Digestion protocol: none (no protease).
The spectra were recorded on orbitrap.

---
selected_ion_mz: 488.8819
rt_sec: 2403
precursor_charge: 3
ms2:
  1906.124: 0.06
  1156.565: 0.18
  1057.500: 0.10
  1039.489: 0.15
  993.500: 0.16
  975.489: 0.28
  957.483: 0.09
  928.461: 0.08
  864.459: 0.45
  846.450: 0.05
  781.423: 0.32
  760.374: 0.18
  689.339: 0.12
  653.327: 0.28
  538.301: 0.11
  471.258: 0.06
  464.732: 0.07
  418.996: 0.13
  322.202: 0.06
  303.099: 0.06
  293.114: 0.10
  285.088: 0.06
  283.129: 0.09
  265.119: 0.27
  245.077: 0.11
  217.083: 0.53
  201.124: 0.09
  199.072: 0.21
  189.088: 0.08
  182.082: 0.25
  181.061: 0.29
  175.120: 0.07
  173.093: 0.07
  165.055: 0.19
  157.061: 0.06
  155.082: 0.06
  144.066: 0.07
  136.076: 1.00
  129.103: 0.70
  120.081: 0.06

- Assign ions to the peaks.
  182.082 y_1 +Y; 283.129 y_2 +T; 538.301 y_4 +RV; 653.327 y_5 +D; 781.423 y_6 +K; 928.461 y_7 +M[Oxidation]; 464.732 y_7^2+; 1057.500 y_8 +E; 245.077 b_2 +DE; 265.119 y_2-18; 864.459 y_7-64; 993.500 y_8-64; 1039.489 y_8-18; 1156.565 y_9-64; 217.083 a_2; 201.124 int. VT; 293.114 int. EY; 136.076 imm. Y

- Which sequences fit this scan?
  DEYEM[Oxidation]KDRVTY
P(correct): 99%
Close rivals: n/a

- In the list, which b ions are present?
  b2.